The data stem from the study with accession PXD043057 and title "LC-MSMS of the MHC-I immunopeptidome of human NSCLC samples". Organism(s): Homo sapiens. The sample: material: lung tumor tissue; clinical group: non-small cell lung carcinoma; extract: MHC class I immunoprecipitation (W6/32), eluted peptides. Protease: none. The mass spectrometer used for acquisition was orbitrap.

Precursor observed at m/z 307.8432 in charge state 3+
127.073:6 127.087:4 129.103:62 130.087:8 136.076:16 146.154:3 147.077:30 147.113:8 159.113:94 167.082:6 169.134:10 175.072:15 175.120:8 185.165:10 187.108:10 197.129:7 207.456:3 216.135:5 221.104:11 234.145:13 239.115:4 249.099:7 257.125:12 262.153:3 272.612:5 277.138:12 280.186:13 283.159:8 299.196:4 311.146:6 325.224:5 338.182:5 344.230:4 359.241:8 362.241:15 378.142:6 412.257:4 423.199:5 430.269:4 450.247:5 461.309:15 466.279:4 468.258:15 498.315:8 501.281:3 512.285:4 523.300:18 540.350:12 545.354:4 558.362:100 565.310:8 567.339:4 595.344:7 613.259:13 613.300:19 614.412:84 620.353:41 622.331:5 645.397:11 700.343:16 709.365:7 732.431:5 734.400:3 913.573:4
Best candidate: IVSGPPSHK - high / IVSGPPHSK - very low
The peaks leave doubt about the order of one residue pair.
Molecular formula: C41H68N12O12
Calculated mass: 920.5080 Da
Mass error: -0.2 ppm
Share of listed intensity explained: 15%
Bond coverage: 5 of 8
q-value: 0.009
Species: Homo sapiens
Fragment ions (top candidate): 129.103 (y1-18), 130.087 (y1-17), 147.113 (y1), 185.165 (a2), 283.159 (y5^2+), 450.247 (y4-18), 468.258 (y4), 565.310 (y5), 622.331 (y6), 709.365 (y7)